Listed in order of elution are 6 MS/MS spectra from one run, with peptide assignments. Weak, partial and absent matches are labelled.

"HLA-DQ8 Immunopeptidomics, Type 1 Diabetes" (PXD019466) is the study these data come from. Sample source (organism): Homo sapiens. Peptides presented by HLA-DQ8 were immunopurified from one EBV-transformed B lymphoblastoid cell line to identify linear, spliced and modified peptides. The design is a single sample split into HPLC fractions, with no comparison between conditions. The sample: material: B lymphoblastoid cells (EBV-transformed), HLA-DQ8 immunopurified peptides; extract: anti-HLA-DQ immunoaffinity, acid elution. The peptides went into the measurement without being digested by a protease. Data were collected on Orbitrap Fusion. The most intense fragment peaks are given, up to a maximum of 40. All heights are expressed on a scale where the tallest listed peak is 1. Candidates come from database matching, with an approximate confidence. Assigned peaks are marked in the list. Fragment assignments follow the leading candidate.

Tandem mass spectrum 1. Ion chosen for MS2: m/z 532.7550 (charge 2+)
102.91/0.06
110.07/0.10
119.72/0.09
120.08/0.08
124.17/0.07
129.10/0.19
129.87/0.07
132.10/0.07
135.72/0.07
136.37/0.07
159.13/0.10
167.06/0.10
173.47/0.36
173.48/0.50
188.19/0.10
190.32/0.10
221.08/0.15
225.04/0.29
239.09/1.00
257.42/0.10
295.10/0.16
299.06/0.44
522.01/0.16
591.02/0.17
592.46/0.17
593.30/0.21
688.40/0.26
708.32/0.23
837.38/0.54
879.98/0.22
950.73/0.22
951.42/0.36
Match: no peptide assigned

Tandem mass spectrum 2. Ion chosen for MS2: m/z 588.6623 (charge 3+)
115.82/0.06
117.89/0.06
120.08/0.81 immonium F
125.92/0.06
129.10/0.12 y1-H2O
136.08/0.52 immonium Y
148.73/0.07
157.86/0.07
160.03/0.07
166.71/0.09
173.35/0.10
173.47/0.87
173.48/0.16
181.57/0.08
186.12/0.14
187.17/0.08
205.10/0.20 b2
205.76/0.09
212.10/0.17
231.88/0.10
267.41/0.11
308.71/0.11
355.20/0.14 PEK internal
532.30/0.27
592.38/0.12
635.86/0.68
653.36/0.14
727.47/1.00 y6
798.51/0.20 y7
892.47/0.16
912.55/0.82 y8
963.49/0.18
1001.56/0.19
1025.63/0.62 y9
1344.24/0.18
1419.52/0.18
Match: FGYNTGVINAPEKIIK (90%)
Elemental formula: C82H130N20O23
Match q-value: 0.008

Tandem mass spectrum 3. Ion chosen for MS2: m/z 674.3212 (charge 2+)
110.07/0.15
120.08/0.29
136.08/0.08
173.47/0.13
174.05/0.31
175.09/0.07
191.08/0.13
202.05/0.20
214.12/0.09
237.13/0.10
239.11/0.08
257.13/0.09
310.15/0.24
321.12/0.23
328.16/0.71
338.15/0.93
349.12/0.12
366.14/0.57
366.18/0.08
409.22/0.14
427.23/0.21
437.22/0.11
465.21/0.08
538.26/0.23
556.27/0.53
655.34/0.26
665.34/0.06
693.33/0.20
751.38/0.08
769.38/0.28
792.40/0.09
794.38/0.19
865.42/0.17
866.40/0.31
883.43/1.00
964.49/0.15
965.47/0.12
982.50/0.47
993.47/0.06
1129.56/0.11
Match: no reliable match

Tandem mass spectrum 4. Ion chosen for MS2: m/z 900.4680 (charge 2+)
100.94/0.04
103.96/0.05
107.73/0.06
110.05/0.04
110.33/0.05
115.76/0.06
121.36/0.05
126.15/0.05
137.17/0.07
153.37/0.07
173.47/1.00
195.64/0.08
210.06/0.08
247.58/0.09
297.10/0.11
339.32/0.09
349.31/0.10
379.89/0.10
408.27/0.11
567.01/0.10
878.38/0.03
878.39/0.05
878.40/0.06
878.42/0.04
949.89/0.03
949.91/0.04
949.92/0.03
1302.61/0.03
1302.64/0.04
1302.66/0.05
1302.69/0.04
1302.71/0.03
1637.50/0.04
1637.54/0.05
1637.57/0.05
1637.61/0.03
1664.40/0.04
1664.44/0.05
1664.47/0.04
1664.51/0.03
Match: no reliable match

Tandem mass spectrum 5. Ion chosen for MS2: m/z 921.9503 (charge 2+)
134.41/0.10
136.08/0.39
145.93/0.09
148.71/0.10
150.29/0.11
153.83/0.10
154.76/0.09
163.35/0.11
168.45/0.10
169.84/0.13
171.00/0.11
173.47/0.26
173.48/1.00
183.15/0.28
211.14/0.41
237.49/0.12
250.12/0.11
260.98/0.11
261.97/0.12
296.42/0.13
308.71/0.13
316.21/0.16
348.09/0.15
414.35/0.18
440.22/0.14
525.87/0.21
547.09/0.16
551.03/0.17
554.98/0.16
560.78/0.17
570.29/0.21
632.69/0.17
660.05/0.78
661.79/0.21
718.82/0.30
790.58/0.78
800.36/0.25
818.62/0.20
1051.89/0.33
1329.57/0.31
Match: unidentified

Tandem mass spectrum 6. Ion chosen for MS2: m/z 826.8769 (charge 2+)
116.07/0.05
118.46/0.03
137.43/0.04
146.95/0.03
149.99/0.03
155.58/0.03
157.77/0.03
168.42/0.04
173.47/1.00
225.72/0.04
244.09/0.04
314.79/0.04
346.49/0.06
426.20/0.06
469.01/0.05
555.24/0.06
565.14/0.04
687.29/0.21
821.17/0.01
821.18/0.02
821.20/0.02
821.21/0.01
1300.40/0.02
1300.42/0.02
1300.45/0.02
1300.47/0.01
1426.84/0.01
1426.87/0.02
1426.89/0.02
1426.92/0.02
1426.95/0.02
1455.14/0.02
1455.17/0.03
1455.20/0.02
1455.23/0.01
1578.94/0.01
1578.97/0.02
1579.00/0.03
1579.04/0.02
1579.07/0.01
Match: unidentified